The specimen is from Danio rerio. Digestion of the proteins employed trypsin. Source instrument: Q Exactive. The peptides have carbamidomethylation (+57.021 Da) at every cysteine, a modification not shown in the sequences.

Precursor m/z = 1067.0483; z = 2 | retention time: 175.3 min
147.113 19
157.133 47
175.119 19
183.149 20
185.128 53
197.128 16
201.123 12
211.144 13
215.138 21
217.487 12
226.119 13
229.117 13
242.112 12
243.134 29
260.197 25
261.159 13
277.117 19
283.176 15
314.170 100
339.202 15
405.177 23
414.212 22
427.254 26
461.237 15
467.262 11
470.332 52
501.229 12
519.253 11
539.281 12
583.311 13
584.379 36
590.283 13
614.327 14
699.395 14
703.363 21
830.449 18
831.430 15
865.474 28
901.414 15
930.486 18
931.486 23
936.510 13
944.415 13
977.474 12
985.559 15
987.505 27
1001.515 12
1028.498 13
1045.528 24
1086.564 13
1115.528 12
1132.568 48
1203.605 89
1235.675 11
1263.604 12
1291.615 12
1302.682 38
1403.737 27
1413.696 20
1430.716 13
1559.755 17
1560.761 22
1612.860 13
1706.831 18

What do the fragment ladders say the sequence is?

The precursor at m/z 1067.0483 with charge 2+ has a neutral mass of 2132.082 Da.

From the C-terminus, the y series, with water plus one proton (19.018) as its origin:
y1 147.113: +128.095 = K
y2 260.197: +113.084 = L/I
y4 470.332: +210.135 = tentatively L/I + P, order unknown
y5 584.379: +114.047 = N
y6 699.395: +115.016 = D
y7 830.449: +131.054 = M
y8 931.486: +101.037 = T
y9 1045.528: +114.042 = N
y10 1132.568: +87.040 = S
y11 1203.605: +71.037 = A
y12 1302.682: +99.077 = V
Gap between the last y ion and the whole peptide (MH+): 830.41 = an unresolved gap

Beginning at a proton (1.007), read the b ions from the N-terminus:
b2 185.128: +184.121 = tentatively A + L/I, order unknown
b3 314.170: +129.042 = E
b4 427.254: +113.084 = L/I
b6 703.363: +276.109 = tentatively E + F, order unknown
b7 831.430: +128.067 = Q
b8 930.486: +99.056 = V
b9 1001.515: +71.029 = A

Together the steps give [184.121 Da]EL[276.109 Da]QVASNTMDN[210.135 Da]LK, with each open stretch written as its mass. Any L could be I.

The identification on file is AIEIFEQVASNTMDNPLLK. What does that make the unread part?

- AI: calculated 184.121, observed 184.121
- FE: calculated 276.111, observed 276.109
- PL: calculated 210.137, observed 210.135
Peptide mass: 2132.082 Da (calculated).

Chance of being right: 99%
Assignments: 147.113 = y1, 260.197 = y2, 470.332 = y4, 584.379 = y5, 699.395 = y6, 830.449 = y7, 931.486 = y8, 1045.528 = y9, 1132.568 = y10, 1203.605 = y11, 1302.682 = y12, 1430.716 = y13, 1559.755 = y14, 1706.831 = y15, 185.128 = b2, 314.170 = b3, 427.254 = b4, 703.363 = b6, 831.430 = b7, 930.486 = b8, 1001.515 = b9, 1028.498 = y9-NH3, 1115.528 = y10-NH3, 1413.696 = y13-NH3, 157.133 = a2, 183.149 = int(PL-CO), 211.144 = int(PL), 215.138 = int(IE-CO), 243.134 = int(IE), 261.159 = int(IF), 277.117 = int(FE), 405.177 = int(FEQ), 1560.761 = y14+i